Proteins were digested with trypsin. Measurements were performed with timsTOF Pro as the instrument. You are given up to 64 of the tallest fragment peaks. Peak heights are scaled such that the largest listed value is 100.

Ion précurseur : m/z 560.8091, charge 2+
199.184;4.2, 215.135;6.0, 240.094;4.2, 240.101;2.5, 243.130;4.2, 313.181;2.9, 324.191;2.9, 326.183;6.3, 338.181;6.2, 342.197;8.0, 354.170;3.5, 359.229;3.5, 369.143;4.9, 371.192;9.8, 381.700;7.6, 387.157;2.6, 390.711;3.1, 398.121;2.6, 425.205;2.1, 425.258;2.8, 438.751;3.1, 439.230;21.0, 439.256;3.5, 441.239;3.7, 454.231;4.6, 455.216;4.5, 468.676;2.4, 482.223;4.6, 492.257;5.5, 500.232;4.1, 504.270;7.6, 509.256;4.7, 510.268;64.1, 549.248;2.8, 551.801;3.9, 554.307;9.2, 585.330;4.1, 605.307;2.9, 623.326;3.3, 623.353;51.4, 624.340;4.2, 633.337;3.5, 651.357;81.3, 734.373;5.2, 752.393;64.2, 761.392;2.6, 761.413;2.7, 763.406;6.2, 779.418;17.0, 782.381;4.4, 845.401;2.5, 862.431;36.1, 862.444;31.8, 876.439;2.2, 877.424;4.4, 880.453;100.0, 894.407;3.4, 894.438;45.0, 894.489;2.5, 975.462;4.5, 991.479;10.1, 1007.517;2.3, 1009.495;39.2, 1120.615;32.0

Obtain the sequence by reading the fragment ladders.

Precursor (2+) at m/z 560.8091: neutral mass 1119.604 Da.

y series, reading in from the C-terminus, initial value water plus a proton (19.018):
y(n) 425.258: +406.240 = an unread stretch
y(n) 554.307: +129.049 = E
y(n) 651.357: +97.050 = P
y(n) 779.418: +128.061 = Q
y(n) 894.438: +115.020 = D
y(n) 1007.517: +113.079 = L/I
MH+ - last y ion: 113.09 = L/I

These steps get as far as LLDQPE[gap 406.240], leaving the gaps open. Each L may be isoleucine.

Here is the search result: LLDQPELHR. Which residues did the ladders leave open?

406.240 Da is LHR, whose residues add up to 406.244.
Calculated mass 1119.604 Da; observed 1119.604 Da.

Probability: 0.99
Explained peaks: 425.258 y3; 554.307 y4; 651.357 y5; 326.183 y5++; 779.418 y6; 894.438 y7; 1007.517 y8; 504.270 y8++; 342.197 b3; 633.337 y5-H2O; 761.413 y6-H2O; 381.700 y6-NH3++; 876.439 y7-H2O; 877.424 y7-NH3; 324.191 b3-H2O; 199.184 a2; 551.801 precursor-H2O++; 1120.615 precursor; 454.231 internal LDQP
Likely co-fragmented peptide: LEQEIATYR/2 at m/z 561.79, with 338.181 y2; 371.192 b3; 439.230 y3; 500.232 b4; 510.268 y4; 623.353 y5; 752.393 y6; 880.453 y7; 1009.495 y8